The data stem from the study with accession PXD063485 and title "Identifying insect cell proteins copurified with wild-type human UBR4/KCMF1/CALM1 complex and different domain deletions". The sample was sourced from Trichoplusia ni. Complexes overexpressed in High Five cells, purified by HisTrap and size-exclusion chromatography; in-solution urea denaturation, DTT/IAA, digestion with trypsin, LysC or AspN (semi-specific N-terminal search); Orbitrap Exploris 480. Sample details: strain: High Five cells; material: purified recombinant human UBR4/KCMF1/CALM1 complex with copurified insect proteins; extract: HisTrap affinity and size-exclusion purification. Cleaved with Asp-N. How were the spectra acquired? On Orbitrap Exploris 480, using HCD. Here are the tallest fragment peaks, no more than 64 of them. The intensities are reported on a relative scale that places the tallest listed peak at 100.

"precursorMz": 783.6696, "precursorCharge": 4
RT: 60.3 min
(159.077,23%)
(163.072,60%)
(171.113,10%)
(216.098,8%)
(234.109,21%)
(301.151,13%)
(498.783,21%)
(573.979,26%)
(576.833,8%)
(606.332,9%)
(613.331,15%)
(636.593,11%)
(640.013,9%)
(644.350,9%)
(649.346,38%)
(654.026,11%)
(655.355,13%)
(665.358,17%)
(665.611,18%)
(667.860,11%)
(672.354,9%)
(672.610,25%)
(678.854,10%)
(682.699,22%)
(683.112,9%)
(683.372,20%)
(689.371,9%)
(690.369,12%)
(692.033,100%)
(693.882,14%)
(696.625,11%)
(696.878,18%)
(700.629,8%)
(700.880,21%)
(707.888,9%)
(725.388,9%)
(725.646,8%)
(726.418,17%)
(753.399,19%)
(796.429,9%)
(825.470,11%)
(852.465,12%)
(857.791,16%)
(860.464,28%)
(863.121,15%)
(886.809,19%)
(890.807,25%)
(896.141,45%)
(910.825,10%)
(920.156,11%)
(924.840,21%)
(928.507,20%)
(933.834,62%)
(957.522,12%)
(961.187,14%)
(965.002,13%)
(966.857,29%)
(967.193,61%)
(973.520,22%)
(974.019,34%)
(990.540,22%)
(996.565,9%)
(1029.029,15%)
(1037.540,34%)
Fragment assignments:
ion	m/z
y2 +SG	163.072
y3 +A	234.109
b8	996.565
b8²⁺	498.783
b9²⁺ +R	576.833
b15²⁺	860.464
b15³⁺	573.979
b16³⁺ +P	606.332
b17²⁺ +E	973.520
b17³⁺	649.346
b18²⁺ +Q	1037.540
b18³⁺	692.033
b20³⁺ +PS	753.399
b23³⁺ +KSN	863.121
b24³⁺ +V	896.141
b25³⁺ +L	933.834
b26³⁺ +V	966.857
b27³⁺ +A	990.540
y3-H2O	216.098
b17-NH3²⁺	965.002
b18-NH3²⁺	1029.029
int(AS)	159.077
int(VA)	171.113
int(SNV)	301.151
int(PSKSNV)	613.331
b26³⁺+i	967.193
b17²⁺+i	974.019
Peptide candidates: {"DIRLQRVDRPQAEAAPEQPSKSNVLVASG": "good, 90%"}
Elemental formula: C132H223N43O45 | Share of listed intensity explained: 60% | Taxon: Trichoplusia ni | Observed mass: 3130.649 Da | Order taken from the database: D1-D8, P10-A15, P19-S20, K21-N23, S28-G29